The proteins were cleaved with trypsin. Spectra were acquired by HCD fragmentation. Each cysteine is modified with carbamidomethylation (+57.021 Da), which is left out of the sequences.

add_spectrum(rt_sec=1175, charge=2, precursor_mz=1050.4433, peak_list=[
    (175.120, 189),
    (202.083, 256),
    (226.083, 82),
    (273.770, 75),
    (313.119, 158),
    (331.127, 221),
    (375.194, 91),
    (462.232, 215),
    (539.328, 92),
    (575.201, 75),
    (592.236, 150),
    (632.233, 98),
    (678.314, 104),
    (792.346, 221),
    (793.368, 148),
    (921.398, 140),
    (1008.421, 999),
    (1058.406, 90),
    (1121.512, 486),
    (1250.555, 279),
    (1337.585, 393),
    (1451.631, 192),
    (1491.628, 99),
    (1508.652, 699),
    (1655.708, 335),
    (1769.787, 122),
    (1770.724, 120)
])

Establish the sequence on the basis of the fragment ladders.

The neutral mass of the precursor (m/z 1050.4433, 2+) is 2098.872 Da.

y series, C-terminal residue first, counted from water plus a proton (19.018):
y1 175.120: +156.102 = R
y(n) 462.232: +287.112 = a gap that fits T + W (order open)
y(n) 678.314: +216.082 = a gap that fits D + T, or E + S (order open)
y(n) 792.346: +114.032 = N
y(n) 921.398: +129.052 = E
y(n) 1008.421: +87.023 = S
y(n) 1121.512: +113.091 = L/I
y(n) 1250.555: +129.043 = E
y(n) 1337.585: +87.030 = S
y(n) 1451.631: +114.046 = N
y(n) 1508.652: +57.021 = G
y(n) 1655.708: +147.056 = F
Remainder from the last y ion to MH+: 444.17 = a gap of unknown composition

b series, N-terminal residue first, counted from a proton (1.007):
b2 202.083: +201.076 = a gap that fits N + S (order open)
b3 331.127: +129.044 = E
b5 592.236: +261.109 = a gap that fits F + N (order open)

The complement of y 1655.708 lies 114.05 from b 331.127: N

Together the steps give <201.076>ENFGNSELSEN<216.082><287.112>R, with each open stretch written as its mass. L stands for leucine or isoleucine, which have the same mass.

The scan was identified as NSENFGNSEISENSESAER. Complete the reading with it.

- NS: calculated 201.075, observed 201.076
- SE: calculated 216.075, observed 216.082
- SAE: calculated 287.112, observed 287.112
The whole peptide comes to 2098.868 Da, against 2098.872 measured.

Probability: 99%
Assigned peaks: 175.120 (y1), 202.083 (b2), 313.119 (b3-H2O), 331.127 (b3), 462.232 (y4), 592.236 (b5), 632.233 (b6-NH3), 678.314 (y6), 792.346 (y7), 921.398 (y8), 1008.421 (y9), 1121.512 (y10), 1250.555 (y11), 1337.585 (y12), 1451.631 (y13), 1491.628 (y14-NH3), 1508.652 (y14), 1655.708 (y15)